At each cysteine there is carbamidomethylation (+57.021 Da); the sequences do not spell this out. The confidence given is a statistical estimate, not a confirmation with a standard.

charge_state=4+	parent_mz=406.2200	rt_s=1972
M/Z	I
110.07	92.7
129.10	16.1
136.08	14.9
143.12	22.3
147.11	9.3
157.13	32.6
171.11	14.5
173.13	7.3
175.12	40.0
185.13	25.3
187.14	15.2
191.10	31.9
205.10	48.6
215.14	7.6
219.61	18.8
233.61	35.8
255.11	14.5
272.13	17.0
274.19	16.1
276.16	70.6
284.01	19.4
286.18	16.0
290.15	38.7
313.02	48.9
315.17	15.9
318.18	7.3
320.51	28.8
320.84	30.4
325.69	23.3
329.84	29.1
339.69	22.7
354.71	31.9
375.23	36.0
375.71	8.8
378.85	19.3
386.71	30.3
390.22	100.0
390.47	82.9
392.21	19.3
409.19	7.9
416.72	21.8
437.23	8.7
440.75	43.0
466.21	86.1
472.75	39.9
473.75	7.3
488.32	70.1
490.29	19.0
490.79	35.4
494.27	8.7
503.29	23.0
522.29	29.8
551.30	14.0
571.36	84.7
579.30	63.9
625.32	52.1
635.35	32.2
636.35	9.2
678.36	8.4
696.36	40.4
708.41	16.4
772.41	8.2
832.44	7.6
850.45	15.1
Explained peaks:
110.07 → imm H
143.12 → internal GL-CO
171.11 → internal GL
175.12 → y1
187.14 → internal LT-CO
205.10 → b3 2+
215.14 → internal LT
233.61 → b4 2+
255.11 → b2-NH3
272.13 → b2
274.19 → y2
286.18 → y5-CH4SO 2+
290.15 → b5 2+
318.18 → y5 2+
329.84 → b9 3+
339.69 → b6 2+
354.71 → y6-CH4SO 2+
375.23 → y3
378.85 → b10 3+
386.71 → y6 2+
390.22 → precursor-CH4SO 4+
390.47 → precursor-CH4SO 4+ isotope
409.19 → b3
416.72 → b8-H2O 2+
437.23 → y7 2+
440.75 → y8-CH4SO 2+
466.21 → b4
472.75 → y8 2+
488.32 → y4
490.29 → y9-CH4SO 2+
522.29 → y9 2+
551.30 → a5
571.36 → y5-CH4SO
579.30 → b5
635.35 → y5
708.41 → y6-CH4SO
772.41 → y6
832.44 → b8-H2O
850.45 → b8
Call: DRHGLVATHM(+15.99)LTVR
Estimated probability: 99%
Mods: oxidation on M10
Elemental formula: C68H116N24O20S
Monoisotopic mass: 1620.8518 Da
Matched intensity: 68%
Bonds covered: 12 of 13
From protein: Desmocollin-1 (DSC1, Q08554)
Position in protein: 650-663
Protein's organism: Homo sapiens
Observed mass: 1620.851 Da
Order not fixed by the main ion series: D1-R2

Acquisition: The sample derives from Homo sapiens. Proteins were digested with trypsin. Fragmentation = HCD.